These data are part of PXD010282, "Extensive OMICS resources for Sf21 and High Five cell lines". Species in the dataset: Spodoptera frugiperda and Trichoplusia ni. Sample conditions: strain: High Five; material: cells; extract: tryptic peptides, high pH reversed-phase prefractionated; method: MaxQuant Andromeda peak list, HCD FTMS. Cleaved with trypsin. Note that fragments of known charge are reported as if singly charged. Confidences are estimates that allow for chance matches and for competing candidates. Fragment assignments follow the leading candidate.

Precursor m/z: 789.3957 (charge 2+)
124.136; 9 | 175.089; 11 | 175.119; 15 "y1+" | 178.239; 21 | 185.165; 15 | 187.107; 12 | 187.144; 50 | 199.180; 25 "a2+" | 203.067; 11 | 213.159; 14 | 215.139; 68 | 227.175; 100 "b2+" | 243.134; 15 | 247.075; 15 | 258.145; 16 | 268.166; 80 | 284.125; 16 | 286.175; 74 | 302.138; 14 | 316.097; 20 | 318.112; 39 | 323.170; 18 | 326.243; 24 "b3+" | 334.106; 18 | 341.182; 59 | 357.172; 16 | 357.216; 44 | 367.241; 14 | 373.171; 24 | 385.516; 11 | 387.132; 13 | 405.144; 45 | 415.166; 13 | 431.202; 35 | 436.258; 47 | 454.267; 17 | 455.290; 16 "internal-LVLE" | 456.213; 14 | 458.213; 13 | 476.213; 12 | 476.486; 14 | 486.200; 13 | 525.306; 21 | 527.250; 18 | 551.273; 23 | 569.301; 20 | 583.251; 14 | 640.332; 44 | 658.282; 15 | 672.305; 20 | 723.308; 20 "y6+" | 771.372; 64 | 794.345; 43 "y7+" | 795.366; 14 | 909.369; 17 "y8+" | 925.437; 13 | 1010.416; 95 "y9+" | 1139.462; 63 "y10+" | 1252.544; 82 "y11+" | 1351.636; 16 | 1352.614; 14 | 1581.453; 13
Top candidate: LLVLETDAGDGW[+31.9898]TR - leaning